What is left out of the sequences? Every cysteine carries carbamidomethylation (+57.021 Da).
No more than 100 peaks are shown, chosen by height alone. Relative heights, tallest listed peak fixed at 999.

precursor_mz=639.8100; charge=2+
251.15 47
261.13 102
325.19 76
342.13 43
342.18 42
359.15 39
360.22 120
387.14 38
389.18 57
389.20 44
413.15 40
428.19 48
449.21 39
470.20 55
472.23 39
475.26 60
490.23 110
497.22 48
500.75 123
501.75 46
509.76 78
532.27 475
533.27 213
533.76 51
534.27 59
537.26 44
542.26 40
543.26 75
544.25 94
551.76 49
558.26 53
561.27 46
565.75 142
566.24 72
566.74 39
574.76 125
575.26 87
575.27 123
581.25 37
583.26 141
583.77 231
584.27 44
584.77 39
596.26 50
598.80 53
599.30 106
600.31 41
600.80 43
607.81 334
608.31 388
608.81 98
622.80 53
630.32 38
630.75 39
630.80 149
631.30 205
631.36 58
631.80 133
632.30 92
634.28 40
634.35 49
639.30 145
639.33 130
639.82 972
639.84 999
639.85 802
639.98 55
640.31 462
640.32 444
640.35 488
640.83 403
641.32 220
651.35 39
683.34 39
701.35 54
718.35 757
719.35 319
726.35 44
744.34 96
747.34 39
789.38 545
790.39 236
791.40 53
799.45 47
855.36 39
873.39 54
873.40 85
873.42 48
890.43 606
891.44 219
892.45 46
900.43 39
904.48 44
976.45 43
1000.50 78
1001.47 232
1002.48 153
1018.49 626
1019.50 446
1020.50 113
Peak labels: 360.22 -> y3 +NVK; 532.27 -> y5 +GD; 718.35 -> y6 +W; 789.38 -> y7 +A; 890.43 -> y8 +T; 1018.49 -> y9 +Q; 583.26 -> y10(2+) +M(ox); 261.13 -> b2 +LM(ox); 389.18 -> b3 +Q; 490.23 -> b4 +T; 561.27 -> b5 +A; 747.34 -> b6 +W; 873.40 -> y8-17; 1001.47 -> y9-17; 500.75 -> y9-18(2+); 574.76 -> y10-17(2+); 325.19 -> b3-64; 543.26 -> b5-18; 544.25 -> b5-17; 533.27 -> a5; 719.35 -> a6; 607.81 -> precursor-64(2+); 630.80 -> precursor-18(2+); 631.30 -> precursor-17(2+); 534.27 -> a5 iso1; 575.26 -> y10-17(2+) iso1; 608.31 -> precursor-64(2+) iso1; 608.81 -> precursor-64(2+) iso2; 790.39 -> y7 iso1; 791.40 -> y7 iso2; 891.44 -> y8 iso1; 892.45 -> y8 iso2; 1002.48 -> y9-17 iso1; 1019.50 -> y9 iso1; 1020.50 -> y9 iso2
Best candidate: LM(ox)QTAWGDNVK (confidence 99%)
Modifications: oxidation on M2
Calculated monoisotopic mass: 1277.6074 Da
Precursor error: -1.5 ppm
Matched intensity: 48%
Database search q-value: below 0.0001
Precursor neutral mass: 1277.605 Da
Order not fixed by the main ion series: G7-D8, N9-K11

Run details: Sample: Flavobacterium sp. F52. Digestion: trypsin. Instrument: Orbitrap Fusion.